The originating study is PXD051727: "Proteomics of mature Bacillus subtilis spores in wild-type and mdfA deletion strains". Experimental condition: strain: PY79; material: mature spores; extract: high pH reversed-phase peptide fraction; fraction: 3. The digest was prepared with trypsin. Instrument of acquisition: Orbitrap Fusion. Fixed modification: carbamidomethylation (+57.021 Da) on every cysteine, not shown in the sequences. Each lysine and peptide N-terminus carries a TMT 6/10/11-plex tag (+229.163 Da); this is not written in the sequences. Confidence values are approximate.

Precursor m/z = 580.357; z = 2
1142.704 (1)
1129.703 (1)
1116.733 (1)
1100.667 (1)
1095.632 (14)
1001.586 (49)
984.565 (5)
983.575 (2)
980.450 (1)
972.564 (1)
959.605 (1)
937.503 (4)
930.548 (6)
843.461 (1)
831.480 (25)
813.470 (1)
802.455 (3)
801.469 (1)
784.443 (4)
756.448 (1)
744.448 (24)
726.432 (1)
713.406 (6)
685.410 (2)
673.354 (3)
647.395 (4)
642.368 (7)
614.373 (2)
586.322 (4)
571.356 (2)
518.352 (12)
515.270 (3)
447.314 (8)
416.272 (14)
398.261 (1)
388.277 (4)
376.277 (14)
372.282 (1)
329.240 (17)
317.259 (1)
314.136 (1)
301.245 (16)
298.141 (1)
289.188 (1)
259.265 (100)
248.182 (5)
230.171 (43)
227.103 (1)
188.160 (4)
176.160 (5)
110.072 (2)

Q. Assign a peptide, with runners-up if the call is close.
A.
- VSPEAAK (99%)

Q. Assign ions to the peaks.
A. 376.277 is y1, 447.314 is y2, 518.352 is y3, 647.395 is y4, 744.448 is y5, 831.480 is y6, 329.240 is b1, 416.272 is b2, 642.368 is b4, 713.406 is b5, 784.443 is b6, 726.432 is y5-H2O, 813.470 is y6-H2O, 398.261 is b2-H2O, 301.245 is a1, 388.277 is a2, 614.373 is a4, 685.410 is a5, 756.448 is a6, 571.356 is precursor-H2O++, 298.141 is int. PEA, 314.136 is int. SPE, 230.171 is cleaved tag

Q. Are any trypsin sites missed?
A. Count: 0.

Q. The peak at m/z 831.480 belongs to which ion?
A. You are looking at y6 at m/z 831.480, which corresponds to the last 6 residues (SPEAAK), charge 1+.

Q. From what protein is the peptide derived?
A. Transcriptional regulatory protein ResD (resD, P35163), residues 217 to 223.

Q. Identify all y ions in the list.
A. y1, y2, y3, y4, y5 and y6.